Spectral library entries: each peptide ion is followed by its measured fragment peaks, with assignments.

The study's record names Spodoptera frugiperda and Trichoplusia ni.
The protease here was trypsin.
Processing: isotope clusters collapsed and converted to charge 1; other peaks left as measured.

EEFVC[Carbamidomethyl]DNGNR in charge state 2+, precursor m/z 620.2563
(110.072,147)
(112.051,220)
(112.087,24) = imm. R-NH3
(120.081,999) = imm. F
(129.066,51)
(129.102,196)
(130.065,40)
(130.086,112)
(131.082,28)
(133.043,65) = imm. C(cam)
(136.076,66)
(146.060,35)
(147.113,175)
(152.057,136)
(157.134,108)
(158.092,59) = y1-NH3
(159.092,75)
(167.081,40)
(175.119,240) = y1
(185.129,48)
(195.076,71)
(213.087,93)
(218.150,45)
(219.149,235) = int. FV-CO
(226.118,26)
(231.097,259) = a2
(234.124,43)
(241.082,178) = b2-H2O
(244.166,54)
(247.144,31) = int. FV
(259.092,423) = b2
(262.140,100)
(272.137,24) = y2-NH3
(274.119,33)
(276.065,34) = int. C[Carbamidomethyl]D
(302.115,30)
(346.183,79) = y3
(360.157,48)
(388.150,131) = b3-H2O
(404.230,27)
(406.162,77) = b3
(432.222,67)
(439.230,37)
(443.201,67) = y4-NH3
(459.226,26)
(460.227,462) = y4
(552.314,47)
(558.224,36) = y5-NH3
(575.252,237) = y5
(602.297,31)
(644.299,51)
(689.373,58)
(717.269,25) = y6-H2O
(718.255,121) = y6-NH3
(735.282,933) = y6
(789.398,23)
(790.416,57)
(834.352,303) = y7
(850.411,30)
(918.482,38)
(926.452,41)
(976.417,38)
(981.421,251) = y8
(1054.506,39)
Chance of being right: 99%

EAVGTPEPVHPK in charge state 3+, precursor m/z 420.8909
(110.072,800) = imm. H
(113.071,86)
(115.087,74)
(120.081,54)
(129.102,399) = y1-H2O
(130.086,105) = y1-NH3
(131.082,144) = int. GT-CO
(136.076,147)
(138.066,60)
(143.118,91) = int. AV-CO
(147.113,176) = y1
(155.081,247)
(157.097,74) = int. VG
(159.076,173) = int. GT
(169.133,54)
(171.113,64) = int. AV
(173.092,189) = a2
(175.119,243)
(181.097,67) = int. TP-H2O
(183.076,156) = b2-H2O
(183.149,60)
(198.123,44)
(199.108,482) = int. TP
(201.087,145) = b2
(226.119,128)
(226.154,138) = y2-H2O
(227.103,452) = int. PE
(235.119,137) = int. HP
(237.135,79) = int. VH
(238.118,50)
(240.134,84) = int. VGT-H2O
(244.165,496) = y2
(254.150,156)
(258.145,73) = int. VGT
(265.129,183)
(282.145,172) = b3-H2O
(315.173,45)
(334.187,540) = int. PVH
(339.166,60) = b4-H2O
(341.219,65)
(345.203,61)
(359.156,49)
(363.215,77) = y3-H2O
(381.224,205) = y3
(440.214,139) = b5-H2O
(445.218,57)
(480.294,48) = y4
(500.283,83)
(502.261,331)
(532.287,50)
(560.281,100) = int. PEPVH
(577.346,999) = y5
(612.309,61)
(630.321,64)
(688.377,108) = y6-H2O
(706.389,72) = y6
(710.347,56)
(727.369,127)
(767.420,100)
(785.434,46) = y7-H2O
(803.441,386) = y7
(839.450,97)
(943.499,98) = y9-H2O
(1372.657,46)
Chance of being right: 99%

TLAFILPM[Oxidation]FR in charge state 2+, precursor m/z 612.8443
(110.071,44)
(120.081,210) = imm. F
(129.102,37)
(130.086,21)
(136.076,58)
(141.102,13)
(142.123,24)
(143.118,44)
(147.113,30)
(157.133,15) = int. LA-CO
(166.086,28)
(171.113,14)
(173.128,31)
(175.119,107) = y1
(181.096,13)
(183.149,16)
(185.129,19) = int. LA
(185.164,16)
(187.144,999) = a2
(191.117,101) = int. AF-CO
(197.129,17) = b2-H2O
(199.180,58) = int. IL-CO
(201.123,18)
(207.112,24)
(215.139,606) = b2
(219.112,106) = int. AF
(227.175,18) = int. IL
(228.134,15)
(233.164,63) = int. FI-CO
(235.107,44)
(245.096,21) = int. PM[Oxidation]
(261.159,38) = int. FI
(268.165,32) = b3-H2O
(279.170,13)
(286.175,339) = b3
(305.161,16) = y2-NH3
(310.211,18)
(322.187,28) = y2
(332.196,83) = int. LAF
(334.174,23)
(344.195,27)
(388.221,15)
(399.259,22)
(405.251,34) = a4
(415.233,39) = b4-H2O
(433.245,59) = b4
(474.247,17)
(485.250,94)
(502.276,300) = y4-CH4SO
(549.249,46) = y4-NH3
(566.274,272) = y4
(587.388,20)
(595.324,43)
(598.340,22)
(615.360,258) = y5-CH4SO
(679.358,191) = y5
(728.444,309) = y6-CH4SO
(792.442,162) = y6
(815.501,22)
(875.511,298) = y7-CH4SO
(928.578,16)
(939.512,86) = y7
(946.548,500) = y8-CH4SO
(1010.547,124) = y8
Chance of being right: 99%

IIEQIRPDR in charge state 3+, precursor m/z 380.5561
(112.087,44) = imm. R-NH3
(115.087,17)
(116.071,18)
(129.066,42)
(147.077,17)
(157.109,12) = y1-H2O
(158.093,22) = y1-NH3
(175.119,393) = y1
(197.128,21)
(199.181,255) = a2
(212.103,13)
(213.087,10) = int. PD
(215.139,63) = int. IE-CO
(225.123,11) = int. IE-H2O
(227.175,24) = b2
(240.098,61) = int. EQ-H2O
(243.134,42) = int. IE
(253.166,28)
(258.109,52) = int. EQ
(308.160,18)
(325.188,12)
(327.166,12)
(353.185,12)
(369.188,24) = y3-H2O
(370.171,26) = y3-NH3
(371.194,35) = int. IEQ
(383.720,19) = y6-H2O^2
(387.199,192) = y3
(483.268,26)
(492.253,11)
(509.286,15)
(526.274,62) = y4-NH3
(527.289,32)
(543.301,15) = y4
(596.351,24)
(610.329,28)
(639.361,108) = y5-NH3
(656.384,31) = y5
(667.392,11)
(721.358,17)
(724.410,21)
(739.373,112)
(749.403,53)
(750.390,22)
(757.385,28)
(767.417,89) = y6-NH3
(780.473,12)
(784.442,195) = y6
(852.456,129)
(870.466,40)
(879.439,13)
(895.472,209) = y7-H2O
(896.458,41) = y7-NH3
(913.486,886) = y7
(991.545,13)
(1009.551,35) = y8-NH3
(1026.570,999) = y8
Chance of being right: 99%

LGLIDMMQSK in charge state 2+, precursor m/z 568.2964
(110.072,389)
(120.081,570)
(129.066,89)
(129.102,495) = y1-H2O
(130.086,317) = y1-NH3
(136.076,163)
(143.118,212) = a2
(147.113,535) = y1
(171.113,413) = b2
(175.119,279)
(180.102,92)
(186.088,89)
(195.076,163)
(199.181,408)
(201.123,118)
(213.087,123)
(216.098,163)
(225.098,216)
(227.175,155)
(231.097,126)
(234.124,94)
(234.145,192) = y2
(239.175,144)
(241.081,124)
(242.150,149)
(247.075,99)
(258.145,177)
(260.106,113)
(276.155,107)
(284.197,518) = b3
(297.120,90)
(299.171,97)
(312.179,278)
(344.192,126) = y3-H2O
(345.176,234) = y3-NH3
(355.234,135)
(358.174,172)
(360.157,99) = int. IDM
(362.203,158) = y3
(363.187,663)
(388.116,414)
(420.188,109)
(476.272,274)
(493.242,246) = y4
(589.356,244)
(624.283,408) = y5
(651.255,181)
(661.233,104)
(679.248,256)
(699.404,91)
(700.388,214)
(717.415,183)
(739.310,999) = y6
(743.249,135)
(819.373,171)
(830.499,222)
(852.394,624) = y7
(856.333,106)
(877.430,104)
(943.584,160)
(965.480,98) = y8
(1022.500,429) = y9
(1033.477,199)
(1080.642,100)
Chance of being right: 99%